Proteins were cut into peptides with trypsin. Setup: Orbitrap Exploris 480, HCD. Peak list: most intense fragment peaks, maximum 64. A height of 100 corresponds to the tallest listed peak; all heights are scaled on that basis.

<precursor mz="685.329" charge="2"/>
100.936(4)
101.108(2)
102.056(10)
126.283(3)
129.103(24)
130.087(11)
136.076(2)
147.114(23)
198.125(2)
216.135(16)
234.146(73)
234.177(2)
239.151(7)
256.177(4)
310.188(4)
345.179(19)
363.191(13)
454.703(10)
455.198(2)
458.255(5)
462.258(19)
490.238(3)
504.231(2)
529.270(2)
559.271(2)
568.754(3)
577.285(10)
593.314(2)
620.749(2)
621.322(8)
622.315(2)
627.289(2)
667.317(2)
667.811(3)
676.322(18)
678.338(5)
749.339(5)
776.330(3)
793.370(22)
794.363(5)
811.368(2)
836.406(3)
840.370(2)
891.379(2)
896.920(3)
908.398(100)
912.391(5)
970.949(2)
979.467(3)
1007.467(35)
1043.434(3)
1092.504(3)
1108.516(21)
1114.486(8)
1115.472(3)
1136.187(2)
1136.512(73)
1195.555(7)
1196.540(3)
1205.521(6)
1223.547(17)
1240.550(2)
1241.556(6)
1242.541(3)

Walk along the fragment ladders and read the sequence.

Precursor neutral mass is 1368.643 Da (m/z 685.329, charge state 2+).

y series | from C-terminus | start H2O + H+ (19.018):
y1 147.114: +128.096 = K
y2 234.146: +87.032 = S
y3 363.191: +129.045 = E
y4 462.258: +99.067 = V
y5 577.285: +115.027 = D
y7 749.339: +172.054 = a gap consistent with D + G
y8 912.391: +163.052 = Y
y9 1043.434: +131.043 = M
y10 1114.486: +71.052 = A
Last y ion to MH+: 255.16 = a gap consistent with R + V

b fragments, read from the N-terminus, starting with one proton (1.007):
b2 256.177: +255.170 = a gap consistent with R + V
b4 458.255: +202.078 = a gap consistent with A + M, or C + V, or D + S, or T + T
b5 621.322: +163.067 = Y
b6 678.338: +57.016 = G
b7 793.370: +115.032 = D
b8 908.398: +115.028 = D
b9 1007.467: +99.069 = V
b10 1136.512: +129.045 = E
b11 1223.547: +87.035 = S
From the final b ion to the full peptide (MH+, water subtracted): 128.09 = K

Result: <gap 255.170>AMYGDDVESK, incomplete where a mass is shown.

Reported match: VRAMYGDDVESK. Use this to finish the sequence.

255.170 = VR (calculated 255.170)
The peptide's calculated mass is 1368.634 Da.

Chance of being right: 99%
Labelled peaks:
- imm K, 101.108
- imm E, 102.056
- y1-H2O, 129.103
- y1-NH3, 130.087
- imm Y, 136.076
- y1, 147.114
- y2-H2O, 216.135
- y2, 234.146
- b2-NH3, 239.151
- b2, 256.177
- b3-NH3, 310.188
- y3-H2O, 345.179
- y3, 363.191
- b8 2+, 454.703
- b4, 458.255
- y4, 462.258
- b9 2+, 504.231
- y5-H2O, 559.271
- b10 2+, 568.754
- y5, 577.285
- b5, 621.322
- y11-NH3 2+, 627.289
- precursor-H2O 2+, 676.322
- b6, 678.338
- y7, 749.339
- b7-NH3, 776.330
- b7, 793.370
- b8-NH3, 891.379
- b8, 908.398
- y8, 912.391
- a9, 979.467
- b9, 1007.467
- y9, 1043.434
- a10, 1108.516
- y10, 1114.486
- b10, 1136.512
- a11, 1195.555
- b11-H2O, 1205.521
- b11, 1223.547